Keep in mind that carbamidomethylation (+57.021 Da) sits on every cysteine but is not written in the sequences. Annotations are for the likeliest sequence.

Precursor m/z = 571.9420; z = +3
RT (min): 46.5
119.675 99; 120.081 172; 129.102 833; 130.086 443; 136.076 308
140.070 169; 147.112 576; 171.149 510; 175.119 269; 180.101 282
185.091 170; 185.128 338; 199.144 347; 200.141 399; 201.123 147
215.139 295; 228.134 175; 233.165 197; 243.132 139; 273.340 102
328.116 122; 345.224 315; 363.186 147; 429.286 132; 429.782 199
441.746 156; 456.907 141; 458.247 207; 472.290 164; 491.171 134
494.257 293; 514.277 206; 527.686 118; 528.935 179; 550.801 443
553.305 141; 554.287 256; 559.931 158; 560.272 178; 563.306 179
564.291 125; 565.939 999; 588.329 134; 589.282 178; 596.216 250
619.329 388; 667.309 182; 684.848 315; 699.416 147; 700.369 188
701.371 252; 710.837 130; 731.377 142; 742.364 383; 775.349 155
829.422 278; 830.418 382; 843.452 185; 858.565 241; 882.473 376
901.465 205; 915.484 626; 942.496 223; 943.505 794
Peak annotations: 147.112 -> y1, 363.186 -> y3, 589.282 -> y5, 494.257 -> y8++, 550.801 -> y9++, 619.329 -> y10++, 684.848 -> y11++, 742.364 -> y12++, 129.102 -> y1-H2O, 130.086 -> y1-NH3, 328.116 -> b3-H2O, 596.216 -> b5-H2O, 667.309 -> b11-H2O++, 775.349 -> b13-H2O++, 565.939 -> p-H2O+++
Proposed sequence: ETDMHLLREPESEK (almost certain, 99%)
Error: +0.1 ppm
Explained intensity: 33%
Cleavages seen: 8 of 13
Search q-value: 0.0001
Protein: Epimerase (BATR1942_07235, A0ABN3ZCH7)
Residues: 44-57
Measured neutral mass: 1712.804 Da

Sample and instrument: The material is from Bacillus atrophaeus ATCC 9372. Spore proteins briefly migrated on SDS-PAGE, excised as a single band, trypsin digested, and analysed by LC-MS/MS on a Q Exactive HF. Sample details: strain: ATCC 9372; material: spores; extract: SDS-PAGE single band, trypsin digest. The proteins were cleaved with trypsin. The instrument in this experiment was Q Exactive HF.